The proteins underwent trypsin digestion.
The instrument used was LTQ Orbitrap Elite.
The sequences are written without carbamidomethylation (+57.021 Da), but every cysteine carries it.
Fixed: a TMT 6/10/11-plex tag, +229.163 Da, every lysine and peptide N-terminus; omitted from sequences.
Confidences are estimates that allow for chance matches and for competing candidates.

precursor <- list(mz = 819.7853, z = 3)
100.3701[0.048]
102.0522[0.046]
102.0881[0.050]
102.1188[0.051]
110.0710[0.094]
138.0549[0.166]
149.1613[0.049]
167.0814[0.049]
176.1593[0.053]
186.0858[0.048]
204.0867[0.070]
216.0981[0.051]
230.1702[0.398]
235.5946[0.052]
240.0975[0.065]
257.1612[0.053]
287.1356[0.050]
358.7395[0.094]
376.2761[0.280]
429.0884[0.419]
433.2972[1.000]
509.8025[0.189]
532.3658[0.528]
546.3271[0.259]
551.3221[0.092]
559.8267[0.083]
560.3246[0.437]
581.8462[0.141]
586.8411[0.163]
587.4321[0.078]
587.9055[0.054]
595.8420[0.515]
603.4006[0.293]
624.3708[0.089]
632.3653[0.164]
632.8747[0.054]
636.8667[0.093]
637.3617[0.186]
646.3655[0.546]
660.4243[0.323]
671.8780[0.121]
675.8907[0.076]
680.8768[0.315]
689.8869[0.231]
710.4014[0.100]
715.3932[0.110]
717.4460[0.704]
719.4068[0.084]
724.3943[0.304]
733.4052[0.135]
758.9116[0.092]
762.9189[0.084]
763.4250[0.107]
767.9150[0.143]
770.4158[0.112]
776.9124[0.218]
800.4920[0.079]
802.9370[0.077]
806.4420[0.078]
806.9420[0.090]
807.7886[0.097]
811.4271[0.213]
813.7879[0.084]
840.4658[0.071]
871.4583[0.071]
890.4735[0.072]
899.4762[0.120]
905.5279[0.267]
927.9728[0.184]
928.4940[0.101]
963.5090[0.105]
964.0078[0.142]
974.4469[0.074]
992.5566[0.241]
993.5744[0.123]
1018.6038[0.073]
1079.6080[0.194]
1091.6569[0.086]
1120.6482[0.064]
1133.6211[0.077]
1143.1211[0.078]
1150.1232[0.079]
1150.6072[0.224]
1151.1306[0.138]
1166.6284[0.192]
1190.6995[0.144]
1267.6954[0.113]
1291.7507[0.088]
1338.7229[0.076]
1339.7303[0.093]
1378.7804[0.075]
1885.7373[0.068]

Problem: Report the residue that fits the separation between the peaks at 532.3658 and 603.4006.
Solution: The peaks are 71.0348 apart, matching alanine (A) with residue mass 71.0371.

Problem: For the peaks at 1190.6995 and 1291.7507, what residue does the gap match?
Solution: The gap is 101.0512, which matches threonine (T), residue mass 101.0477.

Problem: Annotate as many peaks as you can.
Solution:
* 433.2972 = y2
* 717.4460 = y6
* 646.3655 = b9++
* 532.3658 = y3
* 595.8420 = b8++
* 560.3246 = b7++
* 230.1702 = tag ion
* 660.4243 = y5
* 680.8768 = b10-H2O++
* 724.3943 = b11-H2O++
* 603.4006 = y4
* 376.2761 = y1
* 905.5279 = y8
* 992.5566 = y9
* 689.8869 = b10++
* 776.9124 = b12++
* 811.4271 = b13-H2O++
* 1079.6080 = y10
* 1166.6284 = y11
* 509.8025 = b6++
* 637.3617 = b9-H2O++
* 927.9728 = b16++
* 586.8411 = b8-H2O++
* 1190.6995 = b8
* 767.9150 = b12-H2O++
* 964.0078 = b17++ isotope
* 733.4052 = b11++
* 899.4762 = b15++
* 963.5090 = b17++
* 358.7395 = b2++
* 1339.7303 = y13 isotope
* 551.3221 = b7-H2O++
* 1291.7507 = b9
* 813.7879 = p-H2O+++
* 800.4920 = y7-H2O
* 587.4321 = b1
* 1338.7229 = y13
* 1378.7804 = b10
* 1018.6038 = b6
* 890.4735 = b15-H2O++
* 871.4583 = y18++
* 216.0981 = internal GTG
* 287.1356 = internal TGGA

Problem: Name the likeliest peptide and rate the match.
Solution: {"KEGTGSTATSSSSTGGAVGK": 0.99}

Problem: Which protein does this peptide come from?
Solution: Eukaryotic translation initiation factor 3 subunit H (Eif3h, Q6P9U8), residues 5 to 24; it is shared, with other genes numbering 1.